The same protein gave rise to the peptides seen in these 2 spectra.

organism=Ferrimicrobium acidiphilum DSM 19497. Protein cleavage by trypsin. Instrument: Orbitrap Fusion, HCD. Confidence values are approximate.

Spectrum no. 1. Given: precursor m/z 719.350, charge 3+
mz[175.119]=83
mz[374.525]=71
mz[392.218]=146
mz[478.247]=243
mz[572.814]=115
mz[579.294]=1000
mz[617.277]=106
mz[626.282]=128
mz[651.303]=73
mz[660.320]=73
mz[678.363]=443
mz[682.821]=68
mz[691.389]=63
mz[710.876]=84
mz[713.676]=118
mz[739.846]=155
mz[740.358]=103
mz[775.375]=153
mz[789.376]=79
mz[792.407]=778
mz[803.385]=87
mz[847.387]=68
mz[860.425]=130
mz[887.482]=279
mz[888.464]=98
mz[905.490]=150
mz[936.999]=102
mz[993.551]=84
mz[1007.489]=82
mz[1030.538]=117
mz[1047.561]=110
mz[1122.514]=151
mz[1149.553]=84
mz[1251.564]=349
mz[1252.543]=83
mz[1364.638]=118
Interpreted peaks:
- y_1, 175.119
- y_4, 478.247
- y_5, 579.294
- y_6, 678.363
- y_7, 792.407
- y_8, 905.490
- y_10, 1149.553
- b_8, 860.425
- b_9, 1007.489
- b_10, 1122.514
- b_11, 1251.564
- b_11²⁺, 626.282
- b_12, 1364.638
- b_12²⁺, 682.821
- b_13²⁺, 739.846
- b_14²⁺, 789.376
- y_7-NH3, 775.375
- y_8-H2O, 887.482
- y_8-NH3, 888.464
- b_11-H2O²⁺, 617.277
- precursor-NH3³⁺, 713.676
Top hit: LKGLGEM[+15.9949]DFDELNVTTMAR
Reliability: very high, 99%
Other contenders: none

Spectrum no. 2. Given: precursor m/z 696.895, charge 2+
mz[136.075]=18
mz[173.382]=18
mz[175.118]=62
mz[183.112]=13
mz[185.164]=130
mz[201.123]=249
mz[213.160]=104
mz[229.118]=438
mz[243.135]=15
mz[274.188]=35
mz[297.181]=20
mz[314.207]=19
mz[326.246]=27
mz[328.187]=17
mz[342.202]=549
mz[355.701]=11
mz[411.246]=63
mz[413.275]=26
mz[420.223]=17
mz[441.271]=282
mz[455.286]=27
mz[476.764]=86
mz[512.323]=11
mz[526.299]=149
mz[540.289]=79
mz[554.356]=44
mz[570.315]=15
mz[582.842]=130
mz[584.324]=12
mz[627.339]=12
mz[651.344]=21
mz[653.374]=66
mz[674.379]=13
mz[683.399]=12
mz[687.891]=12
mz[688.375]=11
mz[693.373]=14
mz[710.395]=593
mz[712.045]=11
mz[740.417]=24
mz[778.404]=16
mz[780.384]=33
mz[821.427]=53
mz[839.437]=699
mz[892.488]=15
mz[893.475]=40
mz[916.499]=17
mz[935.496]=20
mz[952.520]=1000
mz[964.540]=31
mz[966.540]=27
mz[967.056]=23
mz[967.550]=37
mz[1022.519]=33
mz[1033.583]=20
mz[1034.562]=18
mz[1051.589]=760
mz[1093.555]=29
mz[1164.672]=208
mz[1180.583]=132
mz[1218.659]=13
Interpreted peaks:
- y_1, 175.118
- y_2, 274.188
- y_3, 411.246
- y_4, 540.289
- y_5, 653.374
- y_6, 710.395
- y_6²⁺, 355.701
- y_7, 839.437
- y_7²⁺, 420.223
- y_8, 952.520
- y_8²⁺, 476.764
- y_9, 1051.589
- y_9²⁺, 526.299
- y_10, 1164.672
- y_10²⁺, 582.842
- b_2, 229.118
- b_3, 342.202
- b_4, 441.271
- b_5, 554.356
- b_6, 683.399
- b_7, 740.417
- y_6-NH3, 693.373
- y_7-H2O, 821.427
- y_8-NH3, 935.496
- y_9-H2O, 1033.583
- y_9-NH3, 1034.562
- b_9-H2O, 964.540
- a_2, 201.123
- a_3, 314.207
- a_4, 413.275
- precursor-H2O²⁺, 687.891
- int. LE, 243.135
- int. IIV, 326.246
- int. IVLE, 455.286
Top hit: DIIVLEGLEHVR
Reliability: very high, 99%
Other contenders: none
Likely interfering peptide: VLSAEIEALYER/2 at m/z 696.87, with b_2 213.160, y_5 651.344, y_6 780.384, y_7 893.475, y_8 1022.519, y_9 1093.555, y_10 1180.583

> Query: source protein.
DNA topoisomerase (ATP-hydrolyzing) (gyrBR, A0A0D8FW09).

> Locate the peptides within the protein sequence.
DIIVLEGLEHVR (13-24), LKGLGEMDFDELNVTTMAR (577-595).

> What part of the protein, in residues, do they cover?
That is 31 of 642 residues, so 5%.